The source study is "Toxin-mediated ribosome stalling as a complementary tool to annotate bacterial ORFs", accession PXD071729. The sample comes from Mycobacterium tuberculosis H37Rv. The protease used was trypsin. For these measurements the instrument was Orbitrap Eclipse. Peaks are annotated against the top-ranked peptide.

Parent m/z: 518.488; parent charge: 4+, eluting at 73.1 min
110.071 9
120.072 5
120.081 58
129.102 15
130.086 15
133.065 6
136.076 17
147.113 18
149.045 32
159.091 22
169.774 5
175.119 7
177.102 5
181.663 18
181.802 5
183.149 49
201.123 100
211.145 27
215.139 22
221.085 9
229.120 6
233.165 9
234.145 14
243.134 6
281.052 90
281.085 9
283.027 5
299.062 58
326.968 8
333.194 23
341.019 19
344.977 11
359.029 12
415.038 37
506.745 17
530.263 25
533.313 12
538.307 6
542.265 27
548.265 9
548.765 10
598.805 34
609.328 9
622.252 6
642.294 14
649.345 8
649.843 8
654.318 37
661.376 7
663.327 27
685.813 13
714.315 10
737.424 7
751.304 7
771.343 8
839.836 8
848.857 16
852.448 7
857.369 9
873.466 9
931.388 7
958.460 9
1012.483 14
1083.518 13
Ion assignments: 147.113 -> y1; 333.194 -> y2; 533.313 -> y4; 661.376 -> y5; 958.460 -> y7; 548.265 -> y8(2+); 642.294 -> y10(2+); 685.813 -> y11(2+); 714.315 -> y12(2+); 771.343 -> y13(2+); 857.369 -> y15(2+); 211.145 -> b2; 530.263 -> b5; 129.102 -> y1-H2O; 130.086 -> y1-NH3; 848.857 -> y15-NH3(2+); 183.149 -> a2; 110.071 -> imm. H; 120.081 -> imm. F; 159.091 -> imm. W; 548.765 -> y8(2+) 13C
Candidate peptides:
- PLFGDNGSGMHC[Carbamidomethyl]HQSLWK, 99%
Theoretical neutral mass: 2069.9200 Da; Explained intensity: 33%; Backbone bonds with an ion: 12 of 17; Precursor neutral mass: 2069.923 Da; Order taken from the database: P1-L2, G4-D5, G9-M10, C12-H13, S15-L16